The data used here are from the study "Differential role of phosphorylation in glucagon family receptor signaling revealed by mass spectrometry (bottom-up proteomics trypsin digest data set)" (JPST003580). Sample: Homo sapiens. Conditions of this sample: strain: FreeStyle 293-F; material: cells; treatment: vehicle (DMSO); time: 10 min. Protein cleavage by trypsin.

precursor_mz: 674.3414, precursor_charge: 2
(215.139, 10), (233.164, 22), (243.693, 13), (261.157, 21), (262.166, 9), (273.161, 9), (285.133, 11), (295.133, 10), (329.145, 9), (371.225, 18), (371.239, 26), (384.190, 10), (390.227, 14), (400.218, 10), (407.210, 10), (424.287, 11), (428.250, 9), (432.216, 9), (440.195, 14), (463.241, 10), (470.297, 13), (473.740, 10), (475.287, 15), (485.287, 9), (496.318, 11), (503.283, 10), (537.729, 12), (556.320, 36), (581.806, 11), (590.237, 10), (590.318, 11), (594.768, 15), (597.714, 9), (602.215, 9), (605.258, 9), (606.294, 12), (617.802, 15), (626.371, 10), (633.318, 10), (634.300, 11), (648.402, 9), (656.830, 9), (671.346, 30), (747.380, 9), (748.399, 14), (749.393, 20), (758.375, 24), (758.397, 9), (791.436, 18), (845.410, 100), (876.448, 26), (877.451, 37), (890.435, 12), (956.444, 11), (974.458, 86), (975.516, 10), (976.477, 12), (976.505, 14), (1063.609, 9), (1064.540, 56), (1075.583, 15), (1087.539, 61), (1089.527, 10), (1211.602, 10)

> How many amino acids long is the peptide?
It contains 12 residues.

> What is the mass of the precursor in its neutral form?
It comes to 1346.668 Da, via (m/z − 1.00728) × 2.

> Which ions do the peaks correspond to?
233.164 [a2] | 261.157 [b2] | 371.239 [y3] | 475.287 [a4] | 485.287 [y4] | 503.283 [b4] | 556.320 [y5] | 590.318 [b5] | 617.802 [y11^2+] | 671.346 [y6] | 758.375 [y7] | 845.410 [y8] | 956.444 [y9-H2O] | 974.458 [y9] | 1087.539 [y10]

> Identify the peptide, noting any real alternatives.
LFLESSDANPVR [very likely, 90%]

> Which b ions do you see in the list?
b2, b4 and b5.

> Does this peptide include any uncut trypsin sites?
No missed cleavages.

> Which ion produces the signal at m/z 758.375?
m/z 758.375 = y7; the last 7 residues (SDANPVR), charge 1+.

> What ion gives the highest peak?
The peak at m/z 845.410 is the ion y8, which here means the last 8 residues (SSDANPVR), charge 1+.